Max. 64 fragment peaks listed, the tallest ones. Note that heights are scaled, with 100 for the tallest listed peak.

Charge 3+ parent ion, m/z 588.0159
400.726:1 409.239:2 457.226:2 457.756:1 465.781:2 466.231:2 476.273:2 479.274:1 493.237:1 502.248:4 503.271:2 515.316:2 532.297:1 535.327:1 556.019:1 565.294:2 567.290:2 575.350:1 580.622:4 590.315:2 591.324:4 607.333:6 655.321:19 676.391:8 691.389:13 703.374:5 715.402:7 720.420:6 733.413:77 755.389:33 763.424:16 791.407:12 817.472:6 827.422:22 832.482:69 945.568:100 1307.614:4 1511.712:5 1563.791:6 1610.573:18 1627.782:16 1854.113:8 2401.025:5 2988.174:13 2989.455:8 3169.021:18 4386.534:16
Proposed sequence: HKVNQPILVGTVSIEK (confidence 99%)
Theoretical neutral mass: 1761.0149 Da; Backbone bonds with an ion: 7 of 15; Species: Clostridioides difficile
Ions assigned:
400.726 1 b7-NH3 2+
409.239 2 b7 2+
457.226 2 n/a
457.756 1 n/a
465.781 2 b8 2+
466.231 2 n/a
476.273 2 y4
479.274 1 b4
493.237 1 n/a
502.248 4 n/a
503.271 2 n/a
515.316 2 b9 2+
532.297 1 n/a
535.327 1 n/a
556.019 1 n/a
565.294 2 n/a
567.290 2 n/a
575.350 1 n/a
580.622 4 n/a
590.315 2 n/a
591.324 4 n/a
607.333 6 b5
655.321 19 n/a
676.391 8 y6
691.389 13 n/a
703.374 5 n/a
715.402 7 y7-H2O
720.420 6 n/a
733.413 77 y7
755.389 33 n/a
763.424 16 n/a
791.407 12 n/a
817.472 6 b7
827.422 22 n/a
832.482 69 y8
945.568 100 y9
1307.614 4 n/a
1511.712 5 n/a
1563.791 6 n/a
1610.573 18 n/a
1627.782 16 n/a
1854.113 8 n/a
2401.025 5 n/a
2988.174 13 n/a
2989.455 8 n/a
3169.021 18 n/a
4386.534 16 n/a

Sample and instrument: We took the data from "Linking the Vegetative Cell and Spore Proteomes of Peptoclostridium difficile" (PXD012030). The sample material stems from Clostridioides difficile 630. Experimental condition: strain: 630; method: 15N metabolic labelling; ZIC-HILIC fractionation; nanoLC FT-ICR MS/MS. The proteins underwent trypsin digestion.